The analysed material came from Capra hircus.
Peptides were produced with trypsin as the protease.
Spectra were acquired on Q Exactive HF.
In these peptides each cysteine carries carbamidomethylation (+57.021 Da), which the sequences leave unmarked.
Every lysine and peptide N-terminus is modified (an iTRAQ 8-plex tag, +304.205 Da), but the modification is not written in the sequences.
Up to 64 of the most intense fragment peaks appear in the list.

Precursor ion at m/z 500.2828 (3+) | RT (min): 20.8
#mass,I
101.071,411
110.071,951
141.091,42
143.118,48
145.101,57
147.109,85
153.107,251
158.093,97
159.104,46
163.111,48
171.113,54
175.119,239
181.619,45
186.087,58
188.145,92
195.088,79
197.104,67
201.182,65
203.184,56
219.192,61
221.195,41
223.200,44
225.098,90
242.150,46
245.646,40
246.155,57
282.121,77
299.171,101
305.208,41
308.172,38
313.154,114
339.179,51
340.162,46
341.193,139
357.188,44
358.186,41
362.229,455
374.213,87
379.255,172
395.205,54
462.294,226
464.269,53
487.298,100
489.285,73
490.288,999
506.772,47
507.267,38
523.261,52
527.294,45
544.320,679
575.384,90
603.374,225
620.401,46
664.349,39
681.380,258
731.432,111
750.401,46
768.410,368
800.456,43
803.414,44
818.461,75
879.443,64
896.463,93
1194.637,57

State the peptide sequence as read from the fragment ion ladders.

Precursor at m/z 500.2828 and 3+, hence neutral mass 1497.827 Da.

y ladder, starting at 19.018 for water plus a proton, read from the C-terminus:
y1 175.119: +156.101 = R
y2 246.155: +71.036 = A
y3 374.213: +128.058 = Q
y4 487.298: +113.085 = L/I
y5 544.320: +57.022 = G
y6 681.380: +137.060 = H
y7 768.410: +87.030 = S
y8 896.463: +128.053 = Q
The gap from the last y ion to the whole peptide (MH+) is 602.37, which corresponds to a gap, left open

b series read N-terminus first; origin at a proton (1.007):
b1 362.229: +361.222 = G with the terminal +304.21
b2 490.288: +128.059 = Q
b3 603.374: +113.086 = L/I
b4 731.432: +128.058 = Q
b5 818.461: +87.029 = S

The peptide comes out as GQLQSHGIQAR, calculated mass 1497.832 Da. Caveat: nothing in these steps tells L from I.

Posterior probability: 99%
Annotated peaks: b2 (490.29); imm H (110.07); y5 (544.32); b1 (362.23); imm Q (101.07); y7 (768.41); y6 (681.38); y1 (175.12); a2 (462.29); b3 (603.37); y6^2 (341.19); b4 (731.43); int. GIQ (299.17); y4 (487.30); y1-17 (158.09); y8 (896.46); int. SH (225.10); a3 (575.38); y3 (374.21); int. HG (195.09); int. SHG (282.12); b5 (818.46); int. SH-28 (197.10); y8-17 (879.44); y2 (246.16); int. SHGI (395.21); int. GI (171.11); int. GI-28 (143.12); b7^2 (506.77); int. QL (242.15); y7-18 (750.40); y5-17 (527.29); y3-17 (357.19); b5-18 (800.46); y6-17 (664.35); int. HGI (308.17)